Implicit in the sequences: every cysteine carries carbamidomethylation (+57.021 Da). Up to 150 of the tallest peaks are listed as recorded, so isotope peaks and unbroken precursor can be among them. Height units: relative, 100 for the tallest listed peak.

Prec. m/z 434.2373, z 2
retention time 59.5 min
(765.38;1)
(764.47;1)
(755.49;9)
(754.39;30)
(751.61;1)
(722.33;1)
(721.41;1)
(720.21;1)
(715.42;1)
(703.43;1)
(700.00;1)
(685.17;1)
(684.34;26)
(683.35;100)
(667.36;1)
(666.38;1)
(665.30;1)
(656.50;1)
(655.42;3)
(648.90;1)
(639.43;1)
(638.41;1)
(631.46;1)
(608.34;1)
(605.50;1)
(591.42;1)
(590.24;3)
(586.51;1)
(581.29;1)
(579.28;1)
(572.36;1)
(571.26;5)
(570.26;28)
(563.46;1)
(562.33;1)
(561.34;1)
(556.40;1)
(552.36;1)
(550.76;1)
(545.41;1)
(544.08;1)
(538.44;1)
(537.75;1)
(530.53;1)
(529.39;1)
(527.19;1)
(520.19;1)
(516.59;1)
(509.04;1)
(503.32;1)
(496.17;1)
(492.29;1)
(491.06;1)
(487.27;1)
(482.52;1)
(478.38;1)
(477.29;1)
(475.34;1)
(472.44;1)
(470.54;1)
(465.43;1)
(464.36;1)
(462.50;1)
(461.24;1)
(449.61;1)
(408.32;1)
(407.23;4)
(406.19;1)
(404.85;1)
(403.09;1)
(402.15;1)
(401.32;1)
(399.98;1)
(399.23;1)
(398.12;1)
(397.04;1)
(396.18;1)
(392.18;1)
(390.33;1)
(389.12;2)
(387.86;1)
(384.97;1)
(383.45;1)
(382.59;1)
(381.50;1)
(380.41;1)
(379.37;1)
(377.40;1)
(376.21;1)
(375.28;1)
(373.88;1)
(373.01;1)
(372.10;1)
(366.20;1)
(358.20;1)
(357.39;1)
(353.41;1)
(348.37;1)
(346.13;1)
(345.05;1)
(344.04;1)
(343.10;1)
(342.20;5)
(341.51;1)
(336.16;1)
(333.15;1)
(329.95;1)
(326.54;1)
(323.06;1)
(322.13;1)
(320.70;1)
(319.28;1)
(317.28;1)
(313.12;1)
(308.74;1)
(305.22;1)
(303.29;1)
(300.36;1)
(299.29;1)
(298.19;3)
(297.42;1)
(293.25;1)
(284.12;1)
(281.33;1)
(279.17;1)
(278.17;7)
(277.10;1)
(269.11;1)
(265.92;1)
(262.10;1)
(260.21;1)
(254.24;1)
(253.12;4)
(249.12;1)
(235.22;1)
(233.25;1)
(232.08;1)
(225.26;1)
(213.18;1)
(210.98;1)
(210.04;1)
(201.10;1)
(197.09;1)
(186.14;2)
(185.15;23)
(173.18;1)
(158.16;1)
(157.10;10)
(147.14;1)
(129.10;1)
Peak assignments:
278.17	y2
407.23	y3
570.26	y4
683.35	y5
342.20	y5(2+)
754.39	y6
185.15	b2
298.19	b3
590.24	b5
157.10	a2
408.32	y3 iso1
571.26	y4 iso1
591.42	b5 iso1
684.34	y5 iso1
755.49	y6 iso1
Sequence: IALYEMK
Confidence: 99%
Alternatives: none in contention
Monoisotopic mass: 866.4572 Da | Error: +3.3 ppm | Bonds covered: 5 of 6 | Neutral mass: 866.460 Da | Stretches of unproven order: M6-K7

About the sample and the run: The origin of the sample is Arabidopsis thaliana. Digestion enzyme: trypsin. Precursors were fragmented using CID; instrument: LTQ Orbitrap Velos. Fragment tolerance: 0.5 m/z.